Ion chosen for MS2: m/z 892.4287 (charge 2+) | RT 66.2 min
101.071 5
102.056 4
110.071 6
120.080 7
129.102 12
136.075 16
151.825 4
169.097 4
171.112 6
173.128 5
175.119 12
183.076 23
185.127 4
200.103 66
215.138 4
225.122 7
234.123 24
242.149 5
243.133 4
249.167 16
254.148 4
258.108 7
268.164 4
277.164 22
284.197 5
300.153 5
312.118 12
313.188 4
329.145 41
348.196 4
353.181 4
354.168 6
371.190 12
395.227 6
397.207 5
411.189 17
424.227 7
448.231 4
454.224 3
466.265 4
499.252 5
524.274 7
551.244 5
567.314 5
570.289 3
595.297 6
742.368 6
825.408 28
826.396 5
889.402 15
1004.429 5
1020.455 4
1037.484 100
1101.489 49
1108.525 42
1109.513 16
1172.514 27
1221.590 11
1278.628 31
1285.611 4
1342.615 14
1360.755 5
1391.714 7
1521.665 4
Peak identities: 101.07 -> immonium Q, 102.06 -> immonium E, 120.08 -> immonium F, 175.12 -> y1, 183.08 -> b2-NH3, 200.10 -> b2, 242.15 -> int GLA, 284.20 -> int LGL, 300.15 -> int ELG, 312.12 -> b3-NH3, 329.15 -> b3, 353.18 -> int QEL-H2O, 371.19 -> int QEL, 397.21 -> int LAPD, 448.23 -> y3, 499.25 -> b5, 551.24 -> y8++, 595.30 -> y4, 742.37 -> y5, 825.41 -> y6-CH4SO, 889.40 -> y6, 1004.43 -> y7, 1037.48 -> y8-CH4SO, 1101.49 -> y8, 1108.53 -> y9-CH4SO, 1172.51 -> y9, 1278.63 -> y11-CH4SO, 1285.61 -> y10, 1342.62 -> y11, 1391.71 -> y12-CH4SO
Rank 1: AQELGLAPDM[Oxidation]FFC[Carbamidomethyl]LR
How sure: confident, 99%
Calculated mass: 1782.8433 Da
Precursor error: -0.3 ppm
Matched intensity: 68%
Backbone bonds with an ion: 12 of 14
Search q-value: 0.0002
Protein: Alanine aminotransferase 1 (GPT, P24298)
Residues: 428-442

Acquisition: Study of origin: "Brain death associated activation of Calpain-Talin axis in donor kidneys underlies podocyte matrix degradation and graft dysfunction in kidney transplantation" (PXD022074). Species: Homo sapiens. Sample details: run type: fraction series; material: kidney cortex biopsy, pooled; fraction: gel slice 13. Protease for the digest: trypsin. Measurements were performed with Q Exactive HF as the instrument.